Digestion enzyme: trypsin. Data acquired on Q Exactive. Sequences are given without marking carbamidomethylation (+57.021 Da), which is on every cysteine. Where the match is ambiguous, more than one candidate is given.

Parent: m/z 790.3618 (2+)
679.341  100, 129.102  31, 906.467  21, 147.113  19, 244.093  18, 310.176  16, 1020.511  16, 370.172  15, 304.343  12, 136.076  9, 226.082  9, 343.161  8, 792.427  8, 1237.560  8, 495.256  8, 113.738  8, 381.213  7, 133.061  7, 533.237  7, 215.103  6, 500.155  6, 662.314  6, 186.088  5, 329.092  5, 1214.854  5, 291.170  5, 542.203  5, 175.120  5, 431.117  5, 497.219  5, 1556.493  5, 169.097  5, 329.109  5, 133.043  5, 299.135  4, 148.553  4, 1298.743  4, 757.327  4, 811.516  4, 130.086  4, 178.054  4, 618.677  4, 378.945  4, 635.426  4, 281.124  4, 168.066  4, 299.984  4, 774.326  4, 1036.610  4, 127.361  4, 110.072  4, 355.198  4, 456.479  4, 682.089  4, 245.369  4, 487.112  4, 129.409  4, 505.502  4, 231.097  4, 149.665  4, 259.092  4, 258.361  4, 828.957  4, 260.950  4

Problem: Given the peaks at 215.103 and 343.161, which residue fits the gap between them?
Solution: Delta = 128.058; match: glutamine (Q) (residue mass 128.059).

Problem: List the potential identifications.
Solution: VDQGCNGGLPSNAYK (99%)

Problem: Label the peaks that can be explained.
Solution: y1 147.11; y2 310.18; y3 381.21; y4 495.26; y6 679.34; y7 792.43; y9 906.47; y10 1020.51; y12 1237.56; b2 215.10; b3 343.16; y1-H2O 129.10; y1-NH3 130.09; y6-NH3 662.31; b5-H2O 542.20; QG internal 186.09; DQ internal 244.09; PSN-H2O internal 281.12; PSN internal 299.14; GLPS internal 355.20; PSNA internal 370.17; PSNAY internal 533.24; C(cam) immonium 133.04; Y immonium 136.08

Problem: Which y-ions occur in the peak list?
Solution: y1, y2, y3, y4, y6, y7, y9, y10 and y12.

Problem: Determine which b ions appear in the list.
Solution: b2 and b3.

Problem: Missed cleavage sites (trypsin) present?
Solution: Missed sites: 0.